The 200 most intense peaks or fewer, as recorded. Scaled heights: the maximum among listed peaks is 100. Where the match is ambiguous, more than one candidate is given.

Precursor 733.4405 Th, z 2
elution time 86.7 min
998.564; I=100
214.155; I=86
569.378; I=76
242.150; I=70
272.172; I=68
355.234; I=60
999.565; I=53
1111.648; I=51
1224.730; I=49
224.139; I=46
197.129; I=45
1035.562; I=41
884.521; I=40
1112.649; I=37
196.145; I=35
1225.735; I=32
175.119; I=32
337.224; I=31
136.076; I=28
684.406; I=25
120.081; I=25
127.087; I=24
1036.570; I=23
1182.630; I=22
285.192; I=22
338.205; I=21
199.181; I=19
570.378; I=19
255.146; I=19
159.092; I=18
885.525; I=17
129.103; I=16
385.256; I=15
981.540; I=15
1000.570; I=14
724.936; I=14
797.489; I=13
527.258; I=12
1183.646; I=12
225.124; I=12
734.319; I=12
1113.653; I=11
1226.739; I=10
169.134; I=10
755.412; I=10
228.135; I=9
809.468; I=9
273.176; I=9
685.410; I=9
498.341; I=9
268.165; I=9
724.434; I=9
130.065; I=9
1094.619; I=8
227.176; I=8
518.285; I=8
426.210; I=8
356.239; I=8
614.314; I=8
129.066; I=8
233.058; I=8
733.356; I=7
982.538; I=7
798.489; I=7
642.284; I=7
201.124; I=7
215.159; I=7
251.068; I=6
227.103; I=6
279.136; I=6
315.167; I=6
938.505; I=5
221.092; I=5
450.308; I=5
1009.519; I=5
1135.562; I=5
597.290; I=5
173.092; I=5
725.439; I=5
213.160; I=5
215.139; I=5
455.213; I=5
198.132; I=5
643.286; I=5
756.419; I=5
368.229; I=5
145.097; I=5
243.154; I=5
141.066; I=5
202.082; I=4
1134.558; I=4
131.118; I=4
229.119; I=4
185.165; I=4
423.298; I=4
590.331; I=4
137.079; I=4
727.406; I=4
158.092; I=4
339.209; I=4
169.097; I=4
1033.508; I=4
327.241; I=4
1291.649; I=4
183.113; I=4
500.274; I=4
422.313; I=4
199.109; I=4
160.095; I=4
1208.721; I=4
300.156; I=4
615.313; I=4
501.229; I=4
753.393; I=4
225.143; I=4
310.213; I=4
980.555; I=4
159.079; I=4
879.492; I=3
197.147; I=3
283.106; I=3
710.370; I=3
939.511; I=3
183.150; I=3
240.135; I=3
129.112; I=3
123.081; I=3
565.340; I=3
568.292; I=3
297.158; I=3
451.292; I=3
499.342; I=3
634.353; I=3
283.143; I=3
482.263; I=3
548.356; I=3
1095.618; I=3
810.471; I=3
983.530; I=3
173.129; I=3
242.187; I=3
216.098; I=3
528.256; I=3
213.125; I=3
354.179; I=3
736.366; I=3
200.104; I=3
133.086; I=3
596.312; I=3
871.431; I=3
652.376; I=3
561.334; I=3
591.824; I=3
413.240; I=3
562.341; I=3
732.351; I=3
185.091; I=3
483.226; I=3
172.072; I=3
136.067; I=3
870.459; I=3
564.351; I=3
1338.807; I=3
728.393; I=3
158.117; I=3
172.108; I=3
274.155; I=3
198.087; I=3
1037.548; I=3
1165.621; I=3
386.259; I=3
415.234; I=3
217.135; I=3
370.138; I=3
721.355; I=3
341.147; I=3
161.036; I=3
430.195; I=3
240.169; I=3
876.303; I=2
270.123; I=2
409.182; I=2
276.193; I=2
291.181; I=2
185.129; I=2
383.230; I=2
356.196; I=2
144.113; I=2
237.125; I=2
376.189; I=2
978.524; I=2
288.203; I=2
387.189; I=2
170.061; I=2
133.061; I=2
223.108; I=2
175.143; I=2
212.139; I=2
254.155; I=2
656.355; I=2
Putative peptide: QLLINSLDALIPR
Reliability: firm
Calculated mass: 1464.8664 Da | Precursor error: +0.0 ppm | Bond coverage: 11 of 12 | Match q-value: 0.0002 | From protein: ubiquitinyl hydrolase 1 (PTSG_11701, F2TZU7) | Protein positions: 126-138 | Organism: Salpingoeca rosetta | Neutral mass: 1464.866 Da
Matched peaks:
175.119: y1
272.172: y2
385.256: y3
498.341: y4
569.378: y5
684.406: y6
797.489: y7
884.521: y8
998.564: y9
1111.648: y10
1224.730: y11
242.150: b2
355.234: b3
158.092: y1-NH3
255.146: y2-NH3
368.229: y3-NH3
980.555: y9-H2O
981.540: y9-NH3
1094.619: y10-NH3
224.139: b2-H2O
225.124: b2-NH3
337.224: b3-H2O
338.205: b3-NH3
450.308: b4-H2O
451.292: b4-NH3
564.351: b5-H2O
565.340: b5-NH3
879.492: b8-H2O
214.155: a2
327.241: a3
724.434: prec-H2O^2
173.129: int SL-CO
183.113: int SL-H2O
185.129: int AL
199.181: int LL-CO
201.124: int SL
202.082: int NS
227.176: int LL
228.135: int IN
229.119: int LD
297.158: int INS-H2O
300.156: int LDA
315.167: int INS
387.189: int SLDA
413.240: int LDAL
430.195: int NSLD
129.112: Imm-R
215.159: a2 iso1
225.143: b2-H2O iso1
243.154: b2 iso1
273.176: y2 iso1
339.209: b3-NH3 iso1
356.239: b3 iso1
386.259: y3 iso1
499.342: y4 iso1
570.378: y5 iso1
685.410: y6 iso1
724.936: prec-H2O^2 iso1
725.439: prec-H2O^2 iso2
798.489: y7 iso1
885.525: y8 iso1
982.538: y9-NH3 iso1
999.565: y9 iso1
1000.570: y9 iso2
1095.618: y10-NH3 iso1
1112.649: y10 iso1
1113.653: y10 iso2
1225.735: y11 iso1
1226.739: y11 iso2

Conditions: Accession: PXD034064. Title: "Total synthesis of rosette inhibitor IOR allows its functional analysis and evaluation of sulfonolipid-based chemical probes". Digested with trypsin.